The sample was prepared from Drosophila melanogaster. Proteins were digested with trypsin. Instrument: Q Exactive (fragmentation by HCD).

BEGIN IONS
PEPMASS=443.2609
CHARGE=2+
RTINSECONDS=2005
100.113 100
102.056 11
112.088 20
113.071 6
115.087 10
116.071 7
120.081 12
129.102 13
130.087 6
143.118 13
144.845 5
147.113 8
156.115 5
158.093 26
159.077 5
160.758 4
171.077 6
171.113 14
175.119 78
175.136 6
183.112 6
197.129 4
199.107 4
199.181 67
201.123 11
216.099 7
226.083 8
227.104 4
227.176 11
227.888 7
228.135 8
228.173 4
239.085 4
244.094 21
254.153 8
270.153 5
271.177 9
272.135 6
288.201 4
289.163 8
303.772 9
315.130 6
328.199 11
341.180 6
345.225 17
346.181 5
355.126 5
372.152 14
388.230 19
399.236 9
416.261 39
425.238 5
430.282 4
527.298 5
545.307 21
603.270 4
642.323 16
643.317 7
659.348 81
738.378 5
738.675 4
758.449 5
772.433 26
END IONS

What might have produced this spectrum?
LLNEAGIR, 99%

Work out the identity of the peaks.
102.056: E immonium, 112.088: R-NH3 immonium, 143.118: GI-CO internal, 158.093: y1-NH3, 171.113: GI internal, 175.119: y1, 199.181: a2, 216.099: NE-CO internal, 226.083: NE-H2O internal, 227.176: b2, 228.135: LN internal, 244.094: NE internal, 271.177: y2-NH3, 288.201: y2, 315.130: NEA internal, 328.199: y3-NH3, 345.225: y3, 372.152: NEAG internal, 399.236: y4-NH3, 416.261: y4, 527.298: y5-H2O, 545.307: y5, 642.323: y6-NH3, 659.348: y6, 772.433: y7

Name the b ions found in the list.
b2.

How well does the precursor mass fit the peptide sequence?
Since the calculated m/z is 443.2613, the error works out to -0.8 ppm.

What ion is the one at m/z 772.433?
m/z 772.433 is y7: the last 7 residues (LNEAGIR), charge 1+.